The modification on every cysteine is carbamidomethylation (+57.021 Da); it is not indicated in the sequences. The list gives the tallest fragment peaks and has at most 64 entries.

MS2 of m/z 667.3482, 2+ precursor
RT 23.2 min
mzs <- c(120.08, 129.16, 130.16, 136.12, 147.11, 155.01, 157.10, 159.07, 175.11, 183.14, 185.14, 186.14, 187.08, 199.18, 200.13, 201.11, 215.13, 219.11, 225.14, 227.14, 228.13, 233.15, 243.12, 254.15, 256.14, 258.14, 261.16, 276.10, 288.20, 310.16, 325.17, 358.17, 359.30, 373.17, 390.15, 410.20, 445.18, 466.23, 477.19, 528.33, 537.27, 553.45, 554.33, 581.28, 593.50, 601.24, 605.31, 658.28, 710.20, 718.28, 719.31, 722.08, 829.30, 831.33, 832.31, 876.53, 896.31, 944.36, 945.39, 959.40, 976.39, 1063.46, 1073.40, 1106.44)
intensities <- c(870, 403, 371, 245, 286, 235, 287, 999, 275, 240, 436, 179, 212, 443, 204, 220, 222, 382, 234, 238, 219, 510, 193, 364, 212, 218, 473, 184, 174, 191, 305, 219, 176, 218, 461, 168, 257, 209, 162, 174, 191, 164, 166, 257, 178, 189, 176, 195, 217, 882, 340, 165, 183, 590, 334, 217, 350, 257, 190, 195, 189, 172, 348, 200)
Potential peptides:
  FLEILHDYQR [99%]
Elemental formula: C62H92N16O17 | Explained intensity: 34% | Source protein: Paired amphipathic helix protein Sin3a (Sin3A, A0A0B4K765) | Protein positions: 593-602 | Protein's organism: Drosophila melanogaster
Matched peaks:
  136.12 imm Y
  157.10 y1-H2O
  175.11 y1
  233.15 a2
  243.12 b2-H2O
  261.16 b2
  390.15 b3
  466.23 y3
  537.27 y8^2
  581.28 y4
  658.28 precursor-H2O^2
  718.28 y5
  719.31 y5 13C
  831.33 y6
  832.31 y6 13C
  944.36 y7
  945.39 y7 13C
  1073.40 y8

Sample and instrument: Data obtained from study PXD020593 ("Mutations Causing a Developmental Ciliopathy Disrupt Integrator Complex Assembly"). Species in the dataset: Drosophila melanogaster and Homo sapiens. The study identifies INTS13 germline variants in families with an oral-facial-digital ciliopathy and tests how they affect Integrator complex assembly. These runs are affinity pull-downs from nuclear extracts of S2 cells expressing tagged wild-type INTS13, the two patient-derived INTS13 variants, or INTS15, compared with control pull-downs, to identify co-purifying Integrator subunits. Sample conditions: strain: S2. Cleavage enzyme: trypsin. Instrument: Orbitrap Fusion. Fragments were measured at unit resolution, so match them within 0.5 m/z.